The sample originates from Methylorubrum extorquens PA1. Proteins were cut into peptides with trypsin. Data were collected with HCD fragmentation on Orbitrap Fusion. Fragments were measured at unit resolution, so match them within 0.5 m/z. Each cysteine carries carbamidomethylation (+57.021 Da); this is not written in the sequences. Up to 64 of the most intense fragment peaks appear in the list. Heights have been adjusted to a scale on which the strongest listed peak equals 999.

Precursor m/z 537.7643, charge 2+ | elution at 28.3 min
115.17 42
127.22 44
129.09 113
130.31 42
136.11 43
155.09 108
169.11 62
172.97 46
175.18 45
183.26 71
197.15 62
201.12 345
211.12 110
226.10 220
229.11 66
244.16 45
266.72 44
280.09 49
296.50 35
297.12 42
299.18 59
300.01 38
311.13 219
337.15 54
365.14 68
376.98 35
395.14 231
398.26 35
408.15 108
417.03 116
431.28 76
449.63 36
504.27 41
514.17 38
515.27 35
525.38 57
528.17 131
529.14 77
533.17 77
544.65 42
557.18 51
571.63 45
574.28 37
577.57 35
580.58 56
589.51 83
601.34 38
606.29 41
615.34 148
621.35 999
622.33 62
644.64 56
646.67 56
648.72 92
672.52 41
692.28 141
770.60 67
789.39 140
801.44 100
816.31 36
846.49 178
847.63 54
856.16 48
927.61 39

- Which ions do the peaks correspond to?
  175.18 -> y1 +R; 395.14 -> y3 +GY; 621.35 -> y5 +PE; 311.13 -> y5²⁺; 692.28 -> y6 +A; 789.39 -> y7 +P; 846.49 -> y8 +G; 229.11 -> b2 +EV; 927.61 -> y9-H2O; 211.12 -> b2-H2O; 365.14 -> b4-H2O; 533.17 -> b6-H2O; 201.12 -> a2; 136.11 -> imm Y; 622.33 -> y5 13C; 847.63 -> y8 13C

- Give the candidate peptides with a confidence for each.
  EVGPAPEGYR
P(correct): 99%
Competing matches: none

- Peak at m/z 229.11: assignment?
  The peak at m/z 229.11 is assigned to b2, which represents the first 2 residues (EV), charge 1+.

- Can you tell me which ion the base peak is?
  m/z 621.35, ion y5, the last 5 residues (PEGYR), charge 1+.